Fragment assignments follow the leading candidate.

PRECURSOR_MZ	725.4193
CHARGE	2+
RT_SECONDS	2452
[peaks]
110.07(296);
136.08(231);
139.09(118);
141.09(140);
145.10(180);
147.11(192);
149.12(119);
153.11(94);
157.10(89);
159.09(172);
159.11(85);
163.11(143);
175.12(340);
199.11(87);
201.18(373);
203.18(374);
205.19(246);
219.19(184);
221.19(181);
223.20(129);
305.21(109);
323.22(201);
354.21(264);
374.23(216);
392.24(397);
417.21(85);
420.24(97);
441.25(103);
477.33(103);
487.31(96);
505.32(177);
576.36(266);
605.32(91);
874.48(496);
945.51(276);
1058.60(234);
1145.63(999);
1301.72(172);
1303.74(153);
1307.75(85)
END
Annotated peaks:
ion	m/z
y8	874.48
b1	392.24
y1	175.12
y9	945.51
b3	576.36
y3-NH3	354.21
y10	1058.60
b2	505.32
a2	477.33
y4-NH3	441.25
b2-H2O	487.31
APTF internal	417.21
Ranked matches: {"[iTRAQ8plex]-SLAPTFASPVR": "probable"}
Chemical formula: C59[13C]7H108N17[15N]O18; Mass error: -3.7 ppm; Matched intensity: 34%; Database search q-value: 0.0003; Protein: Interferon-induced, double-stranded RNA-activated protein kinase (EIF2AK2, A0A452EV64); Taxon: Capra hircus; Neutral mass: 1448.824 Da; Residues whose order the peaks leave open: P4-V10

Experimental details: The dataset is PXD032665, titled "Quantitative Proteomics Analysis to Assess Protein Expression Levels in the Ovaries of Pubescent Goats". The sample originates from Capra hircus. The sample: strain: Anhui white goat; material: ovary; itraq mix: prepubertal and pubertal ovaries. Digestion protease: trypsin. Data acquired on Q Exactive HF.